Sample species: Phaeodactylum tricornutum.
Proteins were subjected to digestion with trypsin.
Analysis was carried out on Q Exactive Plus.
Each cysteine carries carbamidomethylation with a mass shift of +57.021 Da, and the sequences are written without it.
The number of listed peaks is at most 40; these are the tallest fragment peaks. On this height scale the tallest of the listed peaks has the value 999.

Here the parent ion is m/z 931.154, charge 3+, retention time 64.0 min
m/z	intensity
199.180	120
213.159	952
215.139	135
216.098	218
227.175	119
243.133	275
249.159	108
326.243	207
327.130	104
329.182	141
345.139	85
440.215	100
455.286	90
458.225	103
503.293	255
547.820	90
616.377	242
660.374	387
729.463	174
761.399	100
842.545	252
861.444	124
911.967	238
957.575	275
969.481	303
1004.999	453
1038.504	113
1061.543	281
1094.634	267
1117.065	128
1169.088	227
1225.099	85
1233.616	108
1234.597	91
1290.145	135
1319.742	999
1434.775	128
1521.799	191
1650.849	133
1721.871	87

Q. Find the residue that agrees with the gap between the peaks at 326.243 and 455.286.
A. Peak-to-peak difference 129.043; matches glutamate (E), residue mass 129.043.

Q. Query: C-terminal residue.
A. R (arginine).

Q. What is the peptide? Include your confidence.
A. VLLESQLADTAESDPQHDLLLSQIR
Match confidence: almost certain, 99%
Other possibilities: none

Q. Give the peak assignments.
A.
internal-LL-CO 199.180
b2+ 213.159
internal-LE-CO 215.139
internal-SQ 216.098
internal-LL 227.175
internal-LE 243.133
b3+ 326.243
internal-ESQ-H2O 327.130
internal-SQL 329.182
internal-ESQ 345.139
b4+ 455.286
internal-LESQ 458.225
y4+ 503.293
y9++ 547.820
y5+ 616.377
y11++ 660.374
y6+ 729.463
y13++ 761.399
y7+ 842.545
y15++ 861.444
y16++ 911.967
y8+ 957.575
y17++ 969.481
y18++ 1004.999
y19++ 1061.543
y9+ 1094.634
y20-NH3++ 1117.065
y21++ 1169.088
y22-NH3++ 1225.099
y22++ 1233.616
y23++ 1290.145
y11+ 1319.742
y12+ 1434.775
y13+ 1521.799
y14+ 1650.849
y15+ 1721.871